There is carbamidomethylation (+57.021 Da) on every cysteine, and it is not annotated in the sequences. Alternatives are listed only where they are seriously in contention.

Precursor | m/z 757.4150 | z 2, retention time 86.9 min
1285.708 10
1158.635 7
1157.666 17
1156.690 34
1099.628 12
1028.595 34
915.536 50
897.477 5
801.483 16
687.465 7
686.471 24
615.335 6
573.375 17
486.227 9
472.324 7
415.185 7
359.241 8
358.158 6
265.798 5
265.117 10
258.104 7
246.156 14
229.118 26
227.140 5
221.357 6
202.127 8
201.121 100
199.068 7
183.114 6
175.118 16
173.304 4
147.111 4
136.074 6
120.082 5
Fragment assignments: {"y1 +R": 175.12, "y2 +A": 246.16, "y3 +I": 359.24, "y4 +L": 472.32, "y5 +T": 573.38, "y7 +DI": 801.48, "y8 +N": 915.54, "y9 +I": 1028.60, "y10 +A": 1099.63, "y11 +G": 1156.69, "y12 +E": 1285.71, "b2 +DL": 229.12, "b3 +E": 358.16, "b4 +G": 415.19, "b5 +A": 486.23, "a2": 201.12}
Proposed sequence: DLEGAINDITLIAR
Match confidence: 99%
Monoisotopic mass: 1512.8148 Da | Precursor error: +0.4 ppm | Backbone bonds with an ion: 11 of 13 | Taxon: Streptococcus pneumoniae | Residues whose order the peaks leave open: D1-L2, D8-I9

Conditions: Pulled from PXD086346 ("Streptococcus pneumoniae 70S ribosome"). organism=Streptococcus pneumoniae TIGR4. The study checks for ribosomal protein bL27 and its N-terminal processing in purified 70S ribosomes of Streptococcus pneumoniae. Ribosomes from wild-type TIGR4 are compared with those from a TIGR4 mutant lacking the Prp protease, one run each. The sample: strain: TIGR4; material: purified 70S ribosome; extract: in-gel trypsin digest, three gel slices. The proteins were cleaved with trypsin. These spectra were measured on Q Exactive HF.